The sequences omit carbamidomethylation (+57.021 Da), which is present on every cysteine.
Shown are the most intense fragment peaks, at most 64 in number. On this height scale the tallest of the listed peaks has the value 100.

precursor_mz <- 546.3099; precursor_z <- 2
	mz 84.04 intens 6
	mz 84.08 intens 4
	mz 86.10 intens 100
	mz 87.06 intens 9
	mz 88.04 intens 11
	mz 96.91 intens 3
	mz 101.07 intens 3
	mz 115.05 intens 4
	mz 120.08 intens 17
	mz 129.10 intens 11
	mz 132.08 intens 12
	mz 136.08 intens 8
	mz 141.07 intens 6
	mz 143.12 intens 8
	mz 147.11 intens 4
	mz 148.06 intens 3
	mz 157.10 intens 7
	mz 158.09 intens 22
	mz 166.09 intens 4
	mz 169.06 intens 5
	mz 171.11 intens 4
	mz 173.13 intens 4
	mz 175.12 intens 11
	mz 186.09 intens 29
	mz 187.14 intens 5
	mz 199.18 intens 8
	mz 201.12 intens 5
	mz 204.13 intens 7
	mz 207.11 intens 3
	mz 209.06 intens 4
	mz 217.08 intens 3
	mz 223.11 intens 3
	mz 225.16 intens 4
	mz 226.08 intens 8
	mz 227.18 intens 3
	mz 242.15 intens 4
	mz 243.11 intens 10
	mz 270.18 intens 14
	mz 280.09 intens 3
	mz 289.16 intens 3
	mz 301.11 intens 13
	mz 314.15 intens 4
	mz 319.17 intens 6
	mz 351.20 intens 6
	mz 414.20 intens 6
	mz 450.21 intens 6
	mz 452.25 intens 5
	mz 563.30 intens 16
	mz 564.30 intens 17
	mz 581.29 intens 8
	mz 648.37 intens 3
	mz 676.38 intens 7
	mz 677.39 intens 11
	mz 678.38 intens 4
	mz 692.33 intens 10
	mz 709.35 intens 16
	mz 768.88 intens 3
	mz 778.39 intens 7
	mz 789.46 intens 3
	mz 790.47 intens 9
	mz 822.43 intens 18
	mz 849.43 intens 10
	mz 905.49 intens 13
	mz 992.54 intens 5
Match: VGIIQETFGK (confidence 0.99)
Chemical formula: C50H82N12O15
Bond coverage: 9 of 9
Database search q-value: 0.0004
Precursor neutral mass: 1090.605 Da
What each peak is: E-H2O immonium = 84.04 | K-NH3 immonium = 84.08 | L/I immonium = 86.10 | Q immonium = 101.07 | F immonium = 120.08 | a2 = 129.10 | y1 = 147.11 | b2 = 157.10 | y2 = 204.13 | b3 = 270.18 | y3 = 351.20 | y4 = 452.25 | y5 = 581.29 | y6-NH3 = 692.33 | y6 = 709.35 | y7 = 822.43 | y9 = 992.54

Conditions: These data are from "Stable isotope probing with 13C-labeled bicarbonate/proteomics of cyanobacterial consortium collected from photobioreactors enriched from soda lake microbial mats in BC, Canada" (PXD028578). The sample was prepared from Phormidium sp. OSCR. Recorded for this sample: material: cell pellet; treatment: 13C-bicarbonate (2% 13C); setting: stirred photobioreactor, 16:8 h light:dark. The proteins had been digested by trypsin. Instrument: Q Exactive; fragmentation: HCD.